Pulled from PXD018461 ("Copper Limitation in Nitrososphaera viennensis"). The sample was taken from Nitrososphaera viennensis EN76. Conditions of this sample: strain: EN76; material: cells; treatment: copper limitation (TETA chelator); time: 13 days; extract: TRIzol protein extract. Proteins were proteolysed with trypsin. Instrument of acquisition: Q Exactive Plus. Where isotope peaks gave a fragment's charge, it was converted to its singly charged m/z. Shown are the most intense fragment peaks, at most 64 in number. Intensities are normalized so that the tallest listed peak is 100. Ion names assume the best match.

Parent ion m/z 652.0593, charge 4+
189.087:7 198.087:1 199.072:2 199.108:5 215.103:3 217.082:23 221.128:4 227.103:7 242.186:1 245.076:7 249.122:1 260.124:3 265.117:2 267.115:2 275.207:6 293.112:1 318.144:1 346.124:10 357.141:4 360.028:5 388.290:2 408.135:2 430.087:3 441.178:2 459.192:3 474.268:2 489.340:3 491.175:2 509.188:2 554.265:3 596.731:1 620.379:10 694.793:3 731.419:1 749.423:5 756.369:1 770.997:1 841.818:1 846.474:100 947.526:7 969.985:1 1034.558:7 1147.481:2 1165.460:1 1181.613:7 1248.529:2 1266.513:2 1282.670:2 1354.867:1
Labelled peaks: 189.087 is internal ST; 199.072 is internal TD-H2O; 199.108 is internal TP; 217.082 is internal TD; 221.128 is internal TF-CO; 227.103 is internal PE; 242.186 is internal LK; 245.076 is internal DE; 249.122 is internal TF; 260.124 is b3; 265.117 is internal EY-CO; 275.207 is y2; 293.112 is internal EY; 346.124 is internal TDE; 357.141 is b4-H2O; 388.290 is y3; 459.192 is internal TPEM; 474.268 is y8^2; 489.340 is y4; 509.188 is internal TDEY; 596.731 is b11-H2O^2; 620.379 is y5; 731.419 is y6-H2O; 749.423 is y6; 846.474 is y7; 947.526 is y8; 969.985 is y17^2; 1034.558 is y9; 1181.613 is y10; 1282.670 is y11
Interpretation: SATDEYMSTHSLTFSTPEMTLKK (0.99)
Modifications: none | Elemental formula: C112H177N27O40S2 | Theoretical neutral mass: 2604.2088 Da | Precursor error: -0.3 ppm | Matched intensity: 87% | Bonds covered: 12 of 22 | Species: Nitrososphaera viennensis | Order taken from the database: S1-T3, D4-Y6, M7-L12